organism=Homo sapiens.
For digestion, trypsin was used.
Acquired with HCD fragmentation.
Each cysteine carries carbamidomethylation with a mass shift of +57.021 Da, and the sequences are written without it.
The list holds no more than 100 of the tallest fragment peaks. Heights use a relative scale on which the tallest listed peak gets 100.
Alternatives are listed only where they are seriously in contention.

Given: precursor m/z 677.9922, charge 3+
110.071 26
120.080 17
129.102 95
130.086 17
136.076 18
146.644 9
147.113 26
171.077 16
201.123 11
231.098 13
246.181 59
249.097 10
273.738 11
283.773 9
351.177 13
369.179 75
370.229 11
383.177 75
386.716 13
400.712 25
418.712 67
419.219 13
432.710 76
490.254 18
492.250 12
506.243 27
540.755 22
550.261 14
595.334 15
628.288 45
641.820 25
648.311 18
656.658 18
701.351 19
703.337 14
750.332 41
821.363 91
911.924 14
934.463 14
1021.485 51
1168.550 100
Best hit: KM(ox)SHQHVFSLAMEEDVK
Confidence in the match: 99%
Runners-up: n/a
Modified residues: oxidation on M2
Chemical formula: C87H138N24O28S2
Calculated monoisotopic mass: 2030.9554 Da
Mass error: -0.3 ppm
From protein: Zinc finger protein 704 (ZNF704, Q6ZNC4)
Measured neutral mass: 2030.955 Da
Order taken from the database: K1-Q5, M12-E13, E14-D15
Marked peaks: 147.113 -> y1, 246.181 -> y2, 490.254 -> y4, 750.332 -> y6, 821.363 -> y7, 934.463 -> y8, 1021.485 -> y9, 1168.550 -> y10, 628.288 -> b5, 383.177 -> b6^2, 432.710 -> b7^2, 506.243 -> b8^2, 641.820 -> b11^2, 129.102 -> y1-H2O, 130.086 -> y1-NH3, 701.351 -> b6-CH4SO, 540.755 -> b9-H2O^2, 656.658 -> parent-CH4SO^3, 201.123 -> SL internal, 110.071 -> imm(H), 120.080 -> imm(F)